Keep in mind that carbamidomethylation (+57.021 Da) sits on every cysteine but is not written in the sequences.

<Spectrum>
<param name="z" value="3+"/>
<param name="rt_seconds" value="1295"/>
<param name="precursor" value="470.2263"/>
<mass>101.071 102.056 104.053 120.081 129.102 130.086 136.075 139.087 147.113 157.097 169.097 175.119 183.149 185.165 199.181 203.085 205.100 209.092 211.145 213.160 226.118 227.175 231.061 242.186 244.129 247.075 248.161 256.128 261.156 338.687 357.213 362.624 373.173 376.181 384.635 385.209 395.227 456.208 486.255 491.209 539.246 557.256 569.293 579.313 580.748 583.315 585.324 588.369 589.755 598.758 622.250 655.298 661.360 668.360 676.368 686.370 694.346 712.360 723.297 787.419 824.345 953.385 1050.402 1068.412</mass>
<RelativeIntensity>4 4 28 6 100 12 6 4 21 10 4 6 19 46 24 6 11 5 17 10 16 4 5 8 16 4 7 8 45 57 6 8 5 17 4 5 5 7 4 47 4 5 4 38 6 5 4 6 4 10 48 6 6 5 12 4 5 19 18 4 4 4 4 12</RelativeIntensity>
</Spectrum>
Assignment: VLKDETTMDDNK [secure]
Elemental formula: C57H97N15O24S | Calculated mass: 1407.6552 Da | Precursor error: +1.4 ppm | Bonds covered: 11 of 11 | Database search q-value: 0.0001 | Order not fixed by the main ion series: none
Assignments: [(102.056, "immonium E"), (104.053, "immonium M"), (129.102, "y1-H2O+"), (130.086, "y1-NH3+"), (147.113, "y1+"), (185.165, "a2+"), (213.160, "b2+"), (231.061, "internal-DD"), (242.186, "internal-LK"), (244.129, "y2-NH3+"), (247.075, "internal-MD"), (261.156, "y2+"), (357.213, "internal-LKD"), (373.173, "internal-KDE"), (376.181, "y3+"), (385.209, "b7-H2O++"), (486.255, "internal-LKDE"), (491.209, "y4+"), (585.324, "b5+"), (589.755, "y10-H2O++"), (598.758, "y10++"), (622.250, "y5+"), (655.298, "y11++"), (668.360, "b6-H2O+"), (686.370, "b6+"), (723.297, "y6+"), (787.419, "b7+"), (824.345, "y7+"), (953.385, "y8+"), (1050.402, "y9-H2O+"), (1068.412, "y9+")]

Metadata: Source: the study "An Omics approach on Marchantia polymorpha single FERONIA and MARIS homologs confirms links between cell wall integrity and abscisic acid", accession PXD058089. Sample source (organism): Marchantia polymorpha. Recorded for this sample: run type: fraction series; material: thallus with rhizoids; pooled conditions: Tak-1, Tak-2, Mpfer-1, Mpmri-1; extract: strong cation exchange fractionation; fraction: SCX fraction 6. Proteins were subjected to digestion with trypsin. Measured on Q Exactive Plus (HCD).